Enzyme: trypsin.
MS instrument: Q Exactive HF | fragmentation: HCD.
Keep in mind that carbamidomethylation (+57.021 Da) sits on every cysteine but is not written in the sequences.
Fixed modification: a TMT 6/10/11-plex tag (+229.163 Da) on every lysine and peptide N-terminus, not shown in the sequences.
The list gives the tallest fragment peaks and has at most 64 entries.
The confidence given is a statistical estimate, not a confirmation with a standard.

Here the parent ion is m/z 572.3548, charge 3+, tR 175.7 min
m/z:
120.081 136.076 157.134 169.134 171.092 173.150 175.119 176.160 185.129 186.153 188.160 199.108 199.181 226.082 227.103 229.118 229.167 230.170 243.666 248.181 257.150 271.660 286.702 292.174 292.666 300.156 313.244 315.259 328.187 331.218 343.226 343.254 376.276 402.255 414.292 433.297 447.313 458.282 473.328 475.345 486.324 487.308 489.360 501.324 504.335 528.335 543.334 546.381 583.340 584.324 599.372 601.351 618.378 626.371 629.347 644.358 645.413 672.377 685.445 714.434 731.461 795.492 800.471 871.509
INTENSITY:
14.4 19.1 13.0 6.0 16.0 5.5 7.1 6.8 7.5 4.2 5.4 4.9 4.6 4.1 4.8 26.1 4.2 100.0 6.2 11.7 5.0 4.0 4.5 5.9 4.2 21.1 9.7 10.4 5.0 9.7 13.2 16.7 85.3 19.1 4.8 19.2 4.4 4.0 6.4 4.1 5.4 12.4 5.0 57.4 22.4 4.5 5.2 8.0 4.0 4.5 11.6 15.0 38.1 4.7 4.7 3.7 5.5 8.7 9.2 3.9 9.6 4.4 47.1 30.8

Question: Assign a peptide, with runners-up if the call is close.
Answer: TAVAIDAIINQK
Match confidence: very high
Competing matches: none in contention

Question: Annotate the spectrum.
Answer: 157.134: int AI-CO | 185.129: int AI | 229.118: int ID | 230.170: intact tag | 300.156: int AID | 331.218: b_1 | 376.276: y_1 | 402.255: b_2 | 473.328: a_3 | 486.324: y_2-H2O | 487.308: y_2-NH3 | 501.324: b_3 | 504.335: y_2 | 601.351: y_3-NH3 | 618.378: y_3 | 685.445: b_5 | 714.434: y_4-NH3 | 731.461: y_4 | 800.471: b_6 | 871.509: b_7